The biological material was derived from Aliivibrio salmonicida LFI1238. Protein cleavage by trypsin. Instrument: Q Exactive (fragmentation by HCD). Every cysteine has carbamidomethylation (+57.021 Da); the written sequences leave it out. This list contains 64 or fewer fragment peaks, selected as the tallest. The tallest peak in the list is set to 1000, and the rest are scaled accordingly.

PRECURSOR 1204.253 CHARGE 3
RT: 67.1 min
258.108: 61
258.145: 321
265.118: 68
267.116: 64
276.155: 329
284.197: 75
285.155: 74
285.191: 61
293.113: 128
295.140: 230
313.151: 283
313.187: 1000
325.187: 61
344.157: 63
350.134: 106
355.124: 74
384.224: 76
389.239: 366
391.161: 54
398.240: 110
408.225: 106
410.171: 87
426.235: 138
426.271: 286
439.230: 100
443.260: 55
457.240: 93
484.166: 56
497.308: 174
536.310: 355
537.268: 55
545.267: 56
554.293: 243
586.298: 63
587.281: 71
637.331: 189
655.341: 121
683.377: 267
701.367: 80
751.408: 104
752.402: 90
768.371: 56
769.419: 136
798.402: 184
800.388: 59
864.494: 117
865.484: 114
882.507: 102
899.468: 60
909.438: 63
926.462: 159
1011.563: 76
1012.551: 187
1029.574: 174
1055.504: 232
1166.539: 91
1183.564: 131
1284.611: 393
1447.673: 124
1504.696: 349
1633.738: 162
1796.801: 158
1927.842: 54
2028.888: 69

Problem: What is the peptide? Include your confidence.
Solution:
#1 NVVIAGNTLFPNTLQTMYEGYTQEQDFFIEK (99%)

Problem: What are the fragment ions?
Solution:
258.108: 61 int QE
258.145: 321 y2-H2O
265.118: 68 int YT
267.116: 64 ?
276.155: 329 y2
284.197: 75 int VIA
285.155: 74 ?
285.191: 61 a3
293.113: 128 int YE
295.140: 230 int PNT-H2O
313.151: 283 int PNT
313.187: 1000 b3
325.187: 61 ?
344.157: 63 int AGNT
350.134: 106 int YEG
355.124: 74 ?
384.224: 76 ?
389.239: 366 y3
391.161: 54 int QDF
398.240: 110 ?
408.225: 106 ?
410.171: 87 int DFF
426.235: 138 int PNTL
426.271: 286 b4
439.230: 100 ?
443.260: 55 ?
457.240: 93 int NTLQ
484.166: 56 ?
497.308: 174 b5
536.310: 355 y4
537.268: 55 int FFIE
545.267: 56 ?
554.293: 243 int PNTLQ
586.298: 63 ?
587.281: 71 ?
637.331: 189 ?
655.341: 121 int PNTLQT
683.377: 267 y5
701.367: 80 ?
751.408: 104 b8-H2O
752.402: 90 ?
768.371: 56 ?
769.419: 136 b8
798.402: 184 y6
800.388: 59 ?
864.494: 117 b9-H2O
865.484: 114 b9-NH3
882.507: 102 b9
899.468: 60 ?
909.438: 63 y7-NH3
926.462: 159 y7
1011.563: 76 b10-H2O
1012.551: 187 b10-NH3
1029.574: 174 b10
1055.504: 232 y8
1166.539: 91 y9-NH3
1183.564: 131 y9
1284.611: 393 y10
1447.673: 124 y11
1504.696: 349 y12
1633.738: 162 y13
1796.801: 158 y14
1927.842: 54 y15
2028.888: 69 y16

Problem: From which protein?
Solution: Membrane protein, putative phage protein (VSAL_I1921, B6EGM6), residues 144 to 174.

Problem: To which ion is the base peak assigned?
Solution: The signal at m/z 313.187 is annotated b3: the first 3 residues (NVV), charge 1+.

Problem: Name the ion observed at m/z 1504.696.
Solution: You are looking at y12 at m/z 1504.696, which corresponds to the last 12 residues (GYTQEQDFFIEK), charge 1+.